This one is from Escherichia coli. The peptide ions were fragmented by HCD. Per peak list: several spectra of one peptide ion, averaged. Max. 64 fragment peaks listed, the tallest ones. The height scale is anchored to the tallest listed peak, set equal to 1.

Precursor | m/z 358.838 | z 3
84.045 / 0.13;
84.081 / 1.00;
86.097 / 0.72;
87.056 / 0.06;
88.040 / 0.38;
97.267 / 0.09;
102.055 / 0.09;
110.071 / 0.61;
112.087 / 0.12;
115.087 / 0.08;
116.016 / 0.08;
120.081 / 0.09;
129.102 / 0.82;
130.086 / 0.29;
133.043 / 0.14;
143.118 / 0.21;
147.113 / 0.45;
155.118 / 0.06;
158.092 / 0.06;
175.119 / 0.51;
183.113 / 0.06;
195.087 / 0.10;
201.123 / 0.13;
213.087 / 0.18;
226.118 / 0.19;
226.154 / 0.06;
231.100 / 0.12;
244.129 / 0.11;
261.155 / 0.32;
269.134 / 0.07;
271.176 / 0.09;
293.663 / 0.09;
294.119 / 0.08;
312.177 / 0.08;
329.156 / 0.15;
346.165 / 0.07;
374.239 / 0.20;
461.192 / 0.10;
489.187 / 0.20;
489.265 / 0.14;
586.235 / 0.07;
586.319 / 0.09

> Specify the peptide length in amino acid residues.
The peptide has 9 residues.

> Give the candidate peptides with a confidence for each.
DGRC[+57.0215]PDINK
Est. probability: 99%

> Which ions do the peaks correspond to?
y1 +K 147.113 | y2 +N 261.155 | y3 +I 374.239 | y4 +D 489.265 | y5 +P 586.319 | y5(2+) 293.663 | b3 +DGR 329.156 | b4 +C[+57.0215] 489.187 | b5 +P 586.235 | y1-H2O 129.102 | y1-NH3 130.086 | y2-NH3 244.129 | a1 88.040 | a4 461.192 | imm(K-NH3) 84.081 | imm(L/I) 86.097 | imm(N) 87.056 | imm(R-NH3) 112.087 | imm(C(cam)) 133.043

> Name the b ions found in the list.
b3, b4 and b5.

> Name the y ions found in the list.
y1, y2, y3, y4 and y5.

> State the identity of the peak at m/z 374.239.
The ion y3 gives the peak at m/z 374.239; it corresponds to the last 3 residues (INK), charge 1+.

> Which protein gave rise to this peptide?
Uncharacterized protein YbgS (ybgS, P0AAV6), residues 97 to 105.